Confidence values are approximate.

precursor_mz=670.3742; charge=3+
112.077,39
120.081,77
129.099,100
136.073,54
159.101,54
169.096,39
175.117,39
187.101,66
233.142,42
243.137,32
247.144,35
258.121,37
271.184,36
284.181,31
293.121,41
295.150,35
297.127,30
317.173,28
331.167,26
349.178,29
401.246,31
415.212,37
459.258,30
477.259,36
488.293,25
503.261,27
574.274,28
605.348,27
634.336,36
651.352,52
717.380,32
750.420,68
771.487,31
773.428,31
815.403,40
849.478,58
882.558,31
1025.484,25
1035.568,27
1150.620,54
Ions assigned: 175.117 [y1], 651.352 [y5], 750.420 [y6], 849.478 [y7], 1035.568 [y9], 1150.620 [y10], 317.173 [y5-H2O^2], 120.081 [imm(F)], 136.073 [imm(Y)]
Call: VGLLFSGGKDSVVVYELAR (confidence 0.90)
Modifications: none | Calculated mass: 2008.0993 Da | Cleavages seen: 6 of 18 | Protein match: Sulfate adenylyltransferase subunit 2 (Cgl2815, Q8NLX1) | Protein positions: 34-52 | Species: Corynebacterium glutamicum | Measured neutral mass: 2008.101 Da

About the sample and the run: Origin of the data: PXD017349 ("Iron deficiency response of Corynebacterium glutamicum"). The specimen is from Corynebacterium glutamicum ATCC 13032. Recorded for this sample: strain: ATCC 13032; genotype: wild type; material: cells; medium: glucose minimal medium; time: late exponential phase; treatment: regular iron; dose: 36 µM iron. Digested with trypsin. Measured on TripleTOF 6600.